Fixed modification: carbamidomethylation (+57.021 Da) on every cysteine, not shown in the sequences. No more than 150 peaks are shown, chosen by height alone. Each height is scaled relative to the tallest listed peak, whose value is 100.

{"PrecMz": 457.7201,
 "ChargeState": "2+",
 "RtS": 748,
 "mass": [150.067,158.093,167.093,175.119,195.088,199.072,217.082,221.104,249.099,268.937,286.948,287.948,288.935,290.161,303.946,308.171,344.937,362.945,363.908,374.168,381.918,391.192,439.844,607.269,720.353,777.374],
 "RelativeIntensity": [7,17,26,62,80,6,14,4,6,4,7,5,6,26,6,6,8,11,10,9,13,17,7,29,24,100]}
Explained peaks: y7 (777.37), b2 (195.09), y1 (175.12), y5 (607.27), a2 (167.09), b3-18 (290.16), y6 (720.35), y1-17 (158.09), y3 (391.19), int. SE (217.08), y3-17 (374.17), b3 (308.17), int. SE-18 (199.07)
Best candidate: HGLSESER [almost certain]
Chemical formula: C36H59N13O15
Precursor mass error: +0.3 ppm
Explained intensity: 82%
Backbone bonds with an ion: 5 of 7
From protein: Complement C1r subcomponent (C1R, F6Z5L1)
Residues: 418-425
Measured neutral mass: 913.426 Da
Order taken from the database: S4-E5, S6-E7

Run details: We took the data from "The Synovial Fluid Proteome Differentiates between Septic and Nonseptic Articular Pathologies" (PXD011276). Organism: Equus caballus. Sample details: material: synovial fluid; health: osteochondrosis; extract: ProteoMiner low-abundance protein enrichment, on-bead tryptic digest. The protease here was trypsin. The instrument was Q Exactive.